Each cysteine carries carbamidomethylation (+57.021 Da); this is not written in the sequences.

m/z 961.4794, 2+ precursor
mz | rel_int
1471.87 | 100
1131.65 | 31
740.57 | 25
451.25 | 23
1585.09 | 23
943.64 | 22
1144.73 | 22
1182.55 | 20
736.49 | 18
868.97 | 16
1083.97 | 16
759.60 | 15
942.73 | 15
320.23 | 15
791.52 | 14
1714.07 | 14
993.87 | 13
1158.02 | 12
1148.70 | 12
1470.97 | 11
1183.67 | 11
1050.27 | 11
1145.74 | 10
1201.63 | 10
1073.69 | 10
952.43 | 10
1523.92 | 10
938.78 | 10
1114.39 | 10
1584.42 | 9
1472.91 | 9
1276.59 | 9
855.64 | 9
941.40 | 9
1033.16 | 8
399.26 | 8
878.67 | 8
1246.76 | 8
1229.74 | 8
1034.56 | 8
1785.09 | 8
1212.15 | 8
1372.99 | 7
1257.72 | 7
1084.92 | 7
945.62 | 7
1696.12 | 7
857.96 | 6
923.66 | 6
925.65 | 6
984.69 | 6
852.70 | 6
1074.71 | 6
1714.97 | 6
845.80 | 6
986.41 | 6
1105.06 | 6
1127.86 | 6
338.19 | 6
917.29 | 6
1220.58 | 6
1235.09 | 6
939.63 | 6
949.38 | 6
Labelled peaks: 399.26 [y3 +TIR[+10.0083]] | 740.57 [y6 +LLD] | 855.64 [y7 +D] | 984.69 [y8 +E] | 1131.65 [y9 +F] | 1246.76 [y10 +D] | 1471.87 [y12 +PQ] | 736.49 [y12^2] | 1585.09 [y13 +L] | 1714.07 [y14 +E] | 1785.09 [y15 +A] | 338.19 [b3 +HAE] | 451.25 [b4 +L] | 791.52 [b7 +PQD] | 938.78 [b8 +F] | 1182.55 [b10 +ED] | 1523.92 [b13 +LLD] | 1229.74 [y10-NH3] | 1696.12 [y14-H2O] | 320.23 [b3-H2O] | 952.43 [prec-H2O^2] | 939.63 [b8 isotope] | 1183.67 [b10 isotope] | 1472.91 [y12 isotope] | 1714.97 [y14 isotope]
Proposed peptide: HAELPQDFEDLLDTIR[+10.0083] (firm, 99%)
Modifications: a heavy SILAC label on R16; Bond coverage: 10 of 15; Stretches of unproven order: P5-Q6, L11-D13, T14-R16

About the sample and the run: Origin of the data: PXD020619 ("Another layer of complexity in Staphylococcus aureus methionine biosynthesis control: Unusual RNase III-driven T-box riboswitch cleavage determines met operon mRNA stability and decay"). Biological source: Staphylococcus aureus subsp. aureus str. Newman. For digestion, trypsin was used. Which fragmentation method? CID. Fragment m/z values are accurate only to about 0.5.